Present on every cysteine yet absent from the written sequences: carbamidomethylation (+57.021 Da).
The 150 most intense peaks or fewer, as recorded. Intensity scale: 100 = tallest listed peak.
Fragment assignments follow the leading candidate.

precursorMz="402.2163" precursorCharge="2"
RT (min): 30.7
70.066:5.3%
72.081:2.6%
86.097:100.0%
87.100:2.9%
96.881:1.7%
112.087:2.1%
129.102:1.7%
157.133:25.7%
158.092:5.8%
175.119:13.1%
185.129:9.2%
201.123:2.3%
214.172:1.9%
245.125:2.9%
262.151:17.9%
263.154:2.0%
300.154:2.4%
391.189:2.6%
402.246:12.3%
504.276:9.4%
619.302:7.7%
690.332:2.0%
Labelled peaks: 86.097 = imm L/I; 87.100 = imm L/I 13C; 112.087 = imm R-17; 157.133 = a2; 158.092 = y1-17; 175.119 = y1; 185.129 = b2; 245.125 = y2-17; 262.151 = y2; 263.154 = y2 13C; 300.154 = b3; 391.189 = y3; 504.276 = y4; 619.302 = y5; 690.332 = y6
ID: LADLESR, probability 99%
Elemental formula: C33H58N10O13
Precursor mass error: -0.5 ppm
Intensity explained: 88%
Bonds covered: 6 of 6
Protein match: Large ribosomal subunit protein uL10 (rplJ, A0A4Y3QQD0)
Stretches of unproven order: none

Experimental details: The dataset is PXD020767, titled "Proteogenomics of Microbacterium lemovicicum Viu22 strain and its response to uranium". The sample was obtained from Microbacterium sp. LEw-1055. The sample: strain: Viu22. Digestion enzyme: trypsin. The measurements were made on Q Exactive HF.